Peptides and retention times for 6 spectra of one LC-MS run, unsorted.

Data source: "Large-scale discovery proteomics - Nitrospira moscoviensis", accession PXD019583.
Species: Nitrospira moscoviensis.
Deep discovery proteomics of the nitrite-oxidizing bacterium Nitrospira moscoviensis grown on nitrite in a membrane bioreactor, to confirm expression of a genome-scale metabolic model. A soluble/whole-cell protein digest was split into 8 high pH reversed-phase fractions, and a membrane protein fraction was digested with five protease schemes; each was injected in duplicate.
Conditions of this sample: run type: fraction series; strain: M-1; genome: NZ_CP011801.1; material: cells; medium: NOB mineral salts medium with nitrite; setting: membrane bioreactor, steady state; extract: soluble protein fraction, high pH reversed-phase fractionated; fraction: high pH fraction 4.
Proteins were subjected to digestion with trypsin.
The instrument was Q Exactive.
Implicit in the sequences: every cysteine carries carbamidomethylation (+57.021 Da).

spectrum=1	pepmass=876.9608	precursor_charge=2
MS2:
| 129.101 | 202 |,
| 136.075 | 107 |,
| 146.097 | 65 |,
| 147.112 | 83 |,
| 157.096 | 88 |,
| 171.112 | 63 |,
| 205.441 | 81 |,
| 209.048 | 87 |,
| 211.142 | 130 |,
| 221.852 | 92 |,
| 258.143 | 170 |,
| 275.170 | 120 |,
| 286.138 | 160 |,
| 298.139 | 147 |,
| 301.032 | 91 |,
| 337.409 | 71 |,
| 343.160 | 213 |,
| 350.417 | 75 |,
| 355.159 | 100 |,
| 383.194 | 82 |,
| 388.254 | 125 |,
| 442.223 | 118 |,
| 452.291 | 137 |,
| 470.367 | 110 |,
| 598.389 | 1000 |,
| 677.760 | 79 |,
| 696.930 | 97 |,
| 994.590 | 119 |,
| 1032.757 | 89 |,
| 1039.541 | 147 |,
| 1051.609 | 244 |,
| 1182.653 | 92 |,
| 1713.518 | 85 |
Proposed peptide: GDLGVEMGPEAVPLLQK
Est. probability: 99%
Competing matches: nothing close
Labelled peaks:
129.101 → y1-18
147.112 → y1
157.096 → int(GV)
171.112 → int(LG)
211.142 → int(PL)
258.143 → a3
275.170 → y2
286.138 → b3
298.139 → int(PEA)
343.160 → b4
355.159 → int(GPEA)
388.254 → y3
442.223 → b5
598.389 → y5
994.590 → y9
1051.609 → y10
1182.653 → y11
Retention time: 80.7 min

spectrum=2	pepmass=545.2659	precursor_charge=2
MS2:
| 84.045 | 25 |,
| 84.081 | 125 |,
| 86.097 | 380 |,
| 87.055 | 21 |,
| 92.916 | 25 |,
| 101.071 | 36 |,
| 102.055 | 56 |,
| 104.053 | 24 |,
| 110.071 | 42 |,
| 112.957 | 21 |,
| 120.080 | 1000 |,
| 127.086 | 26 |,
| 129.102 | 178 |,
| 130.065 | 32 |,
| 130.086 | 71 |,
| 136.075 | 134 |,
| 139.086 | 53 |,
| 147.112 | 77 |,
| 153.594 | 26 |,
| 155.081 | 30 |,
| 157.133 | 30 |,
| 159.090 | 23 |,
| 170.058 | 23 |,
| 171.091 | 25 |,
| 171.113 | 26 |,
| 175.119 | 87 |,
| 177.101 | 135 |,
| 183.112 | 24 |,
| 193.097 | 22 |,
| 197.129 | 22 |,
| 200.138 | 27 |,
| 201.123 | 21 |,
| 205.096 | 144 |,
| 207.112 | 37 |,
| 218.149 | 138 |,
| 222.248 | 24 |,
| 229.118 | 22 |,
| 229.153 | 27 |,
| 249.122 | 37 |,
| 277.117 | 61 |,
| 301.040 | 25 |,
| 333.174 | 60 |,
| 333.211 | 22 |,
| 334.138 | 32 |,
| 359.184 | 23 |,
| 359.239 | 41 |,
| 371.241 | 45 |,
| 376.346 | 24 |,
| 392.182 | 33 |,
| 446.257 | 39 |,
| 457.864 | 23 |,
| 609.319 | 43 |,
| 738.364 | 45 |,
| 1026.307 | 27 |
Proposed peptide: FGFEYLDAK
Est. probability: 99%
Competing matches: nothing close
Labelled peaks:
84.045 → Imm-E-18
84.081 → Imm-K-17
86.097 → Imm-L/I
102.055 → Imm-E
120.080 → Imm-F
129.102 → y1-18
130.086 → y1-17
136.075 → Imm-Y
147.112 → y1
177.101 → a2
200.138 → y2-18
201.123 → y2-17
205.096 → b2
218.149 → y2
229.118 → int(LD)
249.122 → int(FE-28)
277.117 → int(FE)
333.174 → y3
334.138 → int(GFE)
392.182 → int(YLD)
446.257 → y4
609.319 → y5
738.364 → y6
Retention time: 66.0 min

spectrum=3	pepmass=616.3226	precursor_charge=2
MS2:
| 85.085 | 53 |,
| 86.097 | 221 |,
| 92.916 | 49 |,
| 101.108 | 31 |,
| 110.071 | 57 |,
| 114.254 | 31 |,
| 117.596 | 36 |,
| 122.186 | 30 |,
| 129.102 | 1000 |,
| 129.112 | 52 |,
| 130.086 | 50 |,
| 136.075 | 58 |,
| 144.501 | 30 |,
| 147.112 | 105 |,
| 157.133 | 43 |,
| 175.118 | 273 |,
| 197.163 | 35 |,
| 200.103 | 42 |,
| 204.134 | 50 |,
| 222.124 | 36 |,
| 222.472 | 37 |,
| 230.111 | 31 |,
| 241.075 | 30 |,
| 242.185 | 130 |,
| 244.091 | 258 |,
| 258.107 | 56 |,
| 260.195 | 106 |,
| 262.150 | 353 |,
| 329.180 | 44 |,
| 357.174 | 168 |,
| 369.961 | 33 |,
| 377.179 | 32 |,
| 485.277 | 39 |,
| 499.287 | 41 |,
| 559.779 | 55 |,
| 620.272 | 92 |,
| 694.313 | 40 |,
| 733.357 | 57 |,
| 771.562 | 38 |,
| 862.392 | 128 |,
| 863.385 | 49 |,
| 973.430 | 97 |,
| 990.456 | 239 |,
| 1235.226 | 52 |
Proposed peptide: IKQELGWDSR
Est. probability: 99%
Competing matches: nothing close
Labelled peaks:
86.097 → Imm-L/I
101.108 → Imm-K
129.112 → Imm-R
175.118 → y1
242.185 → b2
262.150 → y2
377.179 → y3
499.287 → b4
559.779 → y9^2+
620.272 → y5
733.357 → y6
862.392 → y7
973.430 → y8-17
990.456 → y8
Retention time: 30.6 min

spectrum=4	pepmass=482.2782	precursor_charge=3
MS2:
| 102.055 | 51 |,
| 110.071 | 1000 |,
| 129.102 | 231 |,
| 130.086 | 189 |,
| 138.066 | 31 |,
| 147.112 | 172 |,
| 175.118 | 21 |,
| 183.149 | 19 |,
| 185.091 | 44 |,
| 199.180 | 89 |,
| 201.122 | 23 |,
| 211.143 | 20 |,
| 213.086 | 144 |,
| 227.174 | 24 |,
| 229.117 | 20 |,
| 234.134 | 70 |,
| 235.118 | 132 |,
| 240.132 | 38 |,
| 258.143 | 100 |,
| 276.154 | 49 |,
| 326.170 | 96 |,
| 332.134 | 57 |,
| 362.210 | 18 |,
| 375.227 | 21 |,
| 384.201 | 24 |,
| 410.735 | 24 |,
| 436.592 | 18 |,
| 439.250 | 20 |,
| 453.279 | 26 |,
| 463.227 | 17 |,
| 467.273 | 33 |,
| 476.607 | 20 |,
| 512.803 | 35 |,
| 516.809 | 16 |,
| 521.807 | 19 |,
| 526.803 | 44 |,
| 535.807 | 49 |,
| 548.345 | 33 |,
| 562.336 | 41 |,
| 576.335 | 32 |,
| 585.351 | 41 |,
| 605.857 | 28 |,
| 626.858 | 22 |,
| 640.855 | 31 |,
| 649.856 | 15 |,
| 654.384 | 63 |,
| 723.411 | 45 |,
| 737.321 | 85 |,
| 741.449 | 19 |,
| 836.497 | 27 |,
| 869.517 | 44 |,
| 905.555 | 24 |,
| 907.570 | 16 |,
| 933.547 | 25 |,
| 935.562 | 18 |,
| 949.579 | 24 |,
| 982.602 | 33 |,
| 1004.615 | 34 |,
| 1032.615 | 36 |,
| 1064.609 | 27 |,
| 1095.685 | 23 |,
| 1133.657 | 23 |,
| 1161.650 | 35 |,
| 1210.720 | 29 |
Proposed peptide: HPDLIQRPIVEK
Est. probability: 99%
Competing matches: nothing close
Labelled peaks:
102.055 → Imm-E
110.071 → Imm-H
129.102 → y1-18
130.086 → y1-17
147.112 → y1
183.149 → int(PI-28)
185.091 → int(PD-28)
199.180 → int(LI-28)
201.122 → int(DL-28)
211.143 → int(PI)
213.086 → int(PD)
227.174 → int(LI)
229.117 → int(DL)
235.118 → b2
258.143 → y2-18
276.154 → y2
326.170 → int(PDL)
332.134 → b3-18
436.592 → y11^3+
439.250 → int(PDLI)
463.227 → b4
476.607 → precursor-17^3+
526.803 → b9-18^2+
535.807 → b9^2+
548.345 → y9^2+
576.335 → b10-18^2+
605.857 → y10^2+
640.855 → b11-18^2+
649.856 → b11^2+
654.384 → y11^2+
723.411 → int(PDLIQR)
869.517 → y7
982.602 → y8
1095.685 → y9
1210.720 → y10
Retention time: 30.9 min

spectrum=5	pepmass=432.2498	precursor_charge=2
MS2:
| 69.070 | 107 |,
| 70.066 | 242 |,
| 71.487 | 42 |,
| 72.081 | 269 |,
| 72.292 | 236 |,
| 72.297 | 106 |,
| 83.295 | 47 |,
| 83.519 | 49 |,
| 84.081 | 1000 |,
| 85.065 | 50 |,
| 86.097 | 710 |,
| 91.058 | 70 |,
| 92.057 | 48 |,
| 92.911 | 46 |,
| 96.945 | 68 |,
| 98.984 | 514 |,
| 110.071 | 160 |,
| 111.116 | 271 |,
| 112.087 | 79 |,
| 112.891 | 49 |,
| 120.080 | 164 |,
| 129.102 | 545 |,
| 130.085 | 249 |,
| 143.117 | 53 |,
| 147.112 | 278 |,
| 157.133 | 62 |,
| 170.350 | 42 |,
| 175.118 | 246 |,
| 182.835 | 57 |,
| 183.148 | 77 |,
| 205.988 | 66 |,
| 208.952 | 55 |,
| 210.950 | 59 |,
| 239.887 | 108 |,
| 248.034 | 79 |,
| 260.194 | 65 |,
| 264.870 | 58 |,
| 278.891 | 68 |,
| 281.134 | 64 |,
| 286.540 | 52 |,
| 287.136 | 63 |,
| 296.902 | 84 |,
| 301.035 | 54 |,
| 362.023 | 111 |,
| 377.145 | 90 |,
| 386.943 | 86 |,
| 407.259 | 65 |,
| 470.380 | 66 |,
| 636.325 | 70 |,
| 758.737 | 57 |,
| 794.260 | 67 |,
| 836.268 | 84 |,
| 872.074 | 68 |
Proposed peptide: KVNDFLK
Est. probability: 95%
Competing matches: nothing close
Labelled peaks:
72.081 → Imm-V
84.081 → Imm-K-17
86.097 → Imm-L/I
120.080 → Imm-F
129.102 → y1-18
130.085 → y1-17
147.112 → y1
260.194 → y2
377.145 → int(NDF)
407.259 → y3
636.325 → y5
Retention time: 17.8 min

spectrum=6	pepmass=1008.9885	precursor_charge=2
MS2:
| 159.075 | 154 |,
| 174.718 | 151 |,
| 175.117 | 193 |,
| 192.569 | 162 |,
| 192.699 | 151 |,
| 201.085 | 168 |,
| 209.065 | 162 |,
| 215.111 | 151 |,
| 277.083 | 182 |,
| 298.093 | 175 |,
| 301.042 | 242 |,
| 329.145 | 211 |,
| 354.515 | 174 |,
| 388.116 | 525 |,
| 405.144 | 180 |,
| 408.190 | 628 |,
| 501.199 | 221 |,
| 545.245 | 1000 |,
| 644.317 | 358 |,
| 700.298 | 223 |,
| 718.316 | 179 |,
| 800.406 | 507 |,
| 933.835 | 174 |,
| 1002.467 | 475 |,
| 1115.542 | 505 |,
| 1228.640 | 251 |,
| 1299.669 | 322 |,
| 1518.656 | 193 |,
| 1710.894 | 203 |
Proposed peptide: AEQEM[Oxidation]LALLSDGVVHCTK
Est. probability: 99%
Competing matches: nothing close
Labelled peaks:
201.085 → b2
277.083 → int(EM[Oxidation])
329.145 → b3
405.144 → int(QEM[Oxidation])
408.190 → y3
545.245 → y4
644.317 → y5
700.298 → b6-18
800.406 → y7
1002.467 → y9
1115.542 → y10
1228.640 → y11
1299.669 → y12
Retention time: 59.2 min